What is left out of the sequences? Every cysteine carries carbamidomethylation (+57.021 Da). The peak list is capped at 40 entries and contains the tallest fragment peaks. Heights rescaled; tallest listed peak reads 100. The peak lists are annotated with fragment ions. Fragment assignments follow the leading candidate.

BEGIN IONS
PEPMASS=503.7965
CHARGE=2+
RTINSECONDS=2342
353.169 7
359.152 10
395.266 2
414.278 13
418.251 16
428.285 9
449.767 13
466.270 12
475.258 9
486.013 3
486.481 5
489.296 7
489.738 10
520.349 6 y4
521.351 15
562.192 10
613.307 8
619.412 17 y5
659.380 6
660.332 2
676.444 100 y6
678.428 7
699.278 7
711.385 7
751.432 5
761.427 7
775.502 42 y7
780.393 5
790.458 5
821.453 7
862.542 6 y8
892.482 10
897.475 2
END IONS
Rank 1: GSSVGVFIIK (confidence 0.99)
PTMs: none
Matched intensity: 44%
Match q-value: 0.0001
Taxon: Caulobacter vibrioides
Measured neutral mass: 1005.578 Da
Specificity: one end was not made by the enzyme
Order not shown by the fragments: G1-S2, F7-K10

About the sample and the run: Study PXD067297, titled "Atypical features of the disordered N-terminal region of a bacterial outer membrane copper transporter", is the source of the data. This one is from Caulobacter vibrioides NA1000. Digested with trypsin. Tandem mass spectra were obtained on timsTOF Pro.